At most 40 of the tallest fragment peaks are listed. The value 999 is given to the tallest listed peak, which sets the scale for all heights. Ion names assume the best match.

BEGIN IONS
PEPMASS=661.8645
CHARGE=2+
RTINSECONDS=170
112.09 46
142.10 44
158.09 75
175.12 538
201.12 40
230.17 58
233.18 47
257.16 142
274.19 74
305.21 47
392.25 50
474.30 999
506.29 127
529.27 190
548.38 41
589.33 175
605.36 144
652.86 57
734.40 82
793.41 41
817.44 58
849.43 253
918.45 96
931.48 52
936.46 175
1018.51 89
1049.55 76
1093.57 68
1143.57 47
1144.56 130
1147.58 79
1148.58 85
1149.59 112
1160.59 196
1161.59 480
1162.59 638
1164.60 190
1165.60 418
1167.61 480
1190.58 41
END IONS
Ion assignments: 175.12 -> y1; 274.19 -> y2; 474.30 -> y4; 589.33 -> y5; 817.44 -> y7; 931.48 -> y8; 392.25 -> b1; 506.29 -> b2; 605.36 -> b3; 734.40 -> b4; 849.43 -> b5; 936.46 -> b6; 1049.55 -> b7; 158.09 -> y1-NH3; 257.16 -> y2-NH3; 918.45 -> b6-H2O; 652.86 -> p-H2O^2+; 201.12 -> SI internal; 112.09 -> R-NH3 immonium; 305.21 -> whole tag
Best candidate: [TMTpro]-SNVEDSIVR
Probability correct: 0.99
Calculated mass: 1321.7162 Da
Precursor error: -1.3 ppm
Explained intensity: 49%
Bond coverage: 8 of 8
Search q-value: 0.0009
Source protein: Cullin-5 (CUL5, Q93034)
Organism: Homo sapiens
Measured neutral mass: 1321.714 Da
Order taken from the database: none

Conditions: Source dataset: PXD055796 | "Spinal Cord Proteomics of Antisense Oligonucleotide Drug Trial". The origin of the sample is Homo sapiens. Conditions of this sample: run type: fraction series; material: spinal cord tissue; extract: high-pH reversed-phase peptide fraction; fraction: 43. Digestion of the proteins employed trypsin. Precursors were fragmented using HCD; instrument: Orbitrap Astral.